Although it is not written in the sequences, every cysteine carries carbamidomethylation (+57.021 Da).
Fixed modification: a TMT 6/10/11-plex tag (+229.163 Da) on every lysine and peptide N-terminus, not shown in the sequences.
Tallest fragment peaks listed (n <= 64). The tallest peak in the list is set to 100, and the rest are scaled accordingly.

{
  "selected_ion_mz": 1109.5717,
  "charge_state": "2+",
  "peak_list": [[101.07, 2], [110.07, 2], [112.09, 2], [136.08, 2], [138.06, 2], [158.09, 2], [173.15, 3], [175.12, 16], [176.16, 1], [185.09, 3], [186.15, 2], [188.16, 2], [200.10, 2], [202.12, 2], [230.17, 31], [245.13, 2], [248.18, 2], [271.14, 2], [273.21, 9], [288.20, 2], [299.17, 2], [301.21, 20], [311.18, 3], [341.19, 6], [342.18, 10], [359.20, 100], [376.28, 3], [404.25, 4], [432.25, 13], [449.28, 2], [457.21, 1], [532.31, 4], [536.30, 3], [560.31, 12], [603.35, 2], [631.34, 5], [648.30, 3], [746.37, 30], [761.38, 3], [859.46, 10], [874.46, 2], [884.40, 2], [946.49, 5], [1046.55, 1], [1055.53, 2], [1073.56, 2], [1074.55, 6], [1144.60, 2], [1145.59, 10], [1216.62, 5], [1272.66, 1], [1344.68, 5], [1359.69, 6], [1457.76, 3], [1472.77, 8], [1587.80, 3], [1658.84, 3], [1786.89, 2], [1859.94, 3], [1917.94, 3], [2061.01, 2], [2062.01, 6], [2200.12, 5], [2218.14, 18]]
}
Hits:
1) AMQADISQAAQILSSDPSR - confident, 99%
PTMs: only the fixed ones; Intensity explained: 89%; Backbone bonds with an ion: 15 of 18; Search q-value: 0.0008; Organism: Homo sapiens; Precursor neutral mass: 2217.129 Da; Order not shown by the fragments: S14-D16, P17-S18
Fragment matches: y1 +R = 175.12; y3 +PS = 359.20; y6 +SSD = 648.30; y7 +L = 761.38; y8 +I = 874.46; y10 +AQ = 1073.56; y11 +A = 1144.60; y12 +Q = 1272.66; y13 +S = 1359.69; y14 +I = 1472.77; y15 +D = 1587.80; y16 +A = 1658.84; y17 +Q = 1786.89; y18 +M = 1917.94; b1 +A = 301.21; b2 +M = 432.25; b3 +Q = 560.31; b4 +A = 631.34; b5 +D = 746.37; b6 +I = 859.46; b7 +S = 946.49; b8 +Q = 1074.55; b9 +A = 1145.59; b10 +A = 1216.62; b11 +Q = 1344.68; b12 +I = 1457.76; b16 = 1859.94; y1-17 = 158.09; y2-17 = 245.13; y3-18 = 341.19; y3-17 = 342.18; y4-17 = 457.21; a1 = 273.21; a2 = 404.25; a3 = 532.31; a4 = 603.35; a8 = 1046.55; prec = 2218.14; PS internal = 185.09; QA internal = 200.10; QAA internal = 271.14; immonium Q = 101.07; immonium R-17 = 112.09; cleaved tag = 230.17

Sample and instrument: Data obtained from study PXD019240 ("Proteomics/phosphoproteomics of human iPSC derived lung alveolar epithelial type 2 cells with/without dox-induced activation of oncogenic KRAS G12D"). The sample is from Homo sapiens. Recorded for this sample: strain: iPSC line with NKX2-1 GFP and SFTPC tdTomato reporters; material: iPSC-derived alveolar epithelial type 2 cells; genotype: doxycycline-inducible KRAS G12D in AAVS1; extract: whole proteome; tmt mix: doxycycline vs vehicle. Digest: trypsin. Instrument of acquisition: Q Exactive HF-X. Charge deconvolution was applied to those fragments whose charge was readable.